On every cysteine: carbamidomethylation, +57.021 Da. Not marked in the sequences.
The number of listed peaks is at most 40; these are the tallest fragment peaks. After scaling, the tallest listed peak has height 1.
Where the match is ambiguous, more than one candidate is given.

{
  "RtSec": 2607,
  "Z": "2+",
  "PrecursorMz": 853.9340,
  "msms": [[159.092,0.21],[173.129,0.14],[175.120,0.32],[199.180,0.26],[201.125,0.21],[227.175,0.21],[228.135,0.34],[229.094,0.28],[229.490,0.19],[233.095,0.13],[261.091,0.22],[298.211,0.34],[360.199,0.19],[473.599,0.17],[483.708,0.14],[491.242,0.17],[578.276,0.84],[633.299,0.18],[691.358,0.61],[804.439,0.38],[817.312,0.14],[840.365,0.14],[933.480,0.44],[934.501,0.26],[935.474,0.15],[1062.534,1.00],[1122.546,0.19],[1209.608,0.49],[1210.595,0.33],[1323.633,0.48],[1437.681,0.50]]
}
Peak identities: 175.120: y1 +R | 360.199: y3 +AN | 491.242: y4 +M | 578.276: y5 +S | 691.358: y6 +L | 804.439: y7 +I | 933.480: y8 +E | 1062.534: y9 +E | 1209.608: y10 +F | 1323.633: y11 +N | 1437.681: y12 +N | 173.129: int. LS-CO | 199.180: int. IL-CO | 201.125: int. LS | 227.175: int. IL | 228.135: int. IN | 229.094: int. NN
Candidate sequences:
* GVINNFEEILSMANR, 0.99
PTMs: none | Chemical formula: C73H119N21O24S | Calculated mass: 1705.8458 Da | Precursor error: +4.5 ppm

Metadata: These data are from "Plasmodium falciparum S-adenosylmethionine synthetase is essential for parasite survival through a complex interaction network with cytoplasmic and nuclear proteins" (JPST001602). The sample: organism: Plasmodium falciparum; strain: NF54; extract: streptavidin pull-down of biotinylated proteins; method: nanoLC-MS/MS Orbitrap Exploris 480 DDA positive mode. Digestion was done with trypsin. Note that fragmentation was by HCD.